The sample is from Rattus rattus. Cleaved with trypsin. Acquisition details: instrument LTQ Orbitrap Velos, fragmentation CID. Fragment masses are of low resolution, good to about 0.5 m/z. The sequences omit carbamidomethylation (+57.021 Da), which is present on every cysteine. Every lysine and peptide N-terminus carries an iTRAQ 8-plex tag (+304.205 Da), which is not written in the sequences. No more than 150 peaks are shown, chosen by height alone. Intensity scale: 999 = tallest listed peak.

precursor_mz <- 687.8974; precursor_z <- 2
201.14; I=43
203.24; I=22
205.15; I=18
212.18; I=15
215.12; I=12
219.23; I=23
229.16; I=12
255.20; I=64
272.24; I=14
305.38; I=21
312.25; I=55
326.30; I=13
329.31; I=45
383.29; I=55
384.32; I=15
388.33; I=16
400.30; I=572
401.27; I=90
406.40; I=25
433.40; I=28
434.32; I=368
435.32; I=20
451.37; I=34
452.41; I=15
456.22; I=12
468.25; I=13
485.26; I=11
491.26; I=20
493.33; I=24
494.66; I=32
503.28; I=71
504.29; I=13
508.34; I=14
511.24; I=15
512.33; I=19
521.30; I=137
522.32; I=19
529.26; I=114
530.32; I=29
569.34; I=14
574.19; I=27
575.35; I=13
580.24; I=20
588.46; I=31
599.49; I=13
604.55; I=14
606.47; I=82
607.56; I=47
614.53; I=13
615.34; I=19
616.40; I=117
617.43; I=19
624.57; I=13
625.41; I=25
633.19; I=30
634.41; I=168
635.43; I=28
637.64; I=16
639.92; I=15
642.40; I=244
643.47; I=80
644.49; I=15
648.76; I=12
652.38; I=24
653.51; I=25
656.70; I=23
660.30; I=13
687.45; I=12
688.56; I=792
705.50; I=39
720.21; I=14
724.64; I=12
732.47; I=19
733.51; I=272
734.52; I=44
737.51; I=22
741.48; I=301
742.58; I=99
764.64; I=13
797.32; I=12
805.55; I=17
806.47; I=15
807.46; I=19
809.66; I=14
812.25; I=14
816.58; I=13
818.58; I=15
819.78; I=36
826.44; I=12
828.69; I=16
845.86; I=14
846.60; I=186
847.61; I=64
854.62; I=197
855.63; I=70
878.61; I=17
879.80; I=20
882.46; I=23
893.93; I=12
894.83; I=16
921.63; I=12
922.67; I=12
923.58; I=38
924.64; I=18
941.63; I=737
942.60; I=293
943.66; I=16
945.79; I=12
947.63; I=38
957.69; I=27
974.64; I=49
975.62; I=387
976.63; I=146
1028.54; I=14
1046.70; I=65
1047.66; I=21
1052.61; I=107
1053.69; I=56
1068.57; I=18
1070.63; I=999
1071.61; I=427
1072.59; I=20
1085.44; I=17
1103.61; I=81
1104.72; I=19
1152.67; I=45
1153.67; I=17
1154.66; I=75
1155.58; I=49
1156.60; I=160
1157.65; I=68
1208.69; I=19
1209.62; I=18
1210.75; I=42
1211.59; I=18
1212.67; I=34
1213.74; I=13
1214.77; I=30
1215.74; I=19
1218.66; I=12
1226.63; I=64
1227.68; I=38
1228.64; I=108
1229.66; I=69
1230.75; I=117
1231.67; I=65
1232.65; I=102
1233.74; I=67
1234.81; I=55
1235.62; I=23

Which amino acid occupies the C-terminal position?
R (arginine).

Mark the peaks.
329.31 -> y3 +GPR; 400.30 -> y4 +A; 529.26 -> y5 +E; 642.40 -> y6 +L; 741.48 -> y7 +V; 854.62 -> y8 +L; 941.63 -> y9 +S; 434.32 -> b1 +E; 521.30 -> b2 +S; 634.41 -> b3 +L; 733.51 -> b4 +V; 846.60 -> b5 +L; 975.62 -> b6 +E; 1046.70 -> b7 +A; 1103.61 -> b8 +G; 255.20 -> y2-NH3; 312.25 -> y3-NH3; 383.29 -> y4-NH3; 625.41 -> y6-NH3; 923.58 -> y9-H2O; 503.28 -> b2-H2O; 616.40 -> b3-H2O; 957.69 -> b6-H2O; 406.40 -> a1; 493.33 -> a2; 606.47 -> a3; 705.50 -> a4; 947.63 -> a6; 384.32 -> y4-NH3 13C; 401.27 -> y4 13C; 435.32 -> b1 13C; 504.29 -> b2-H2O 13C; 522.32 -> b2 13C; 530.32 -> y5 13C; 617.43 -> b3-H2O 13C; 635.43 -> b3 13C; 643.47 -> y6 13C; 734.52 -> b4 13C; 742.58 -> y7 13C; 847.61 -> b5 13C; 855.63 -> y8 13C; 924.64 -> y9-H2O 13C; 942.60 -> y9 13C; 976.63 -> b6 13C; 1047.66 -> b7 13C; 1104.72 -> b8 13C

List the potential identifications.
ESLVLEAGPR, 99%

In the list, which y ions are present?
y3, y4, y5, y6, y7, y8 and y9.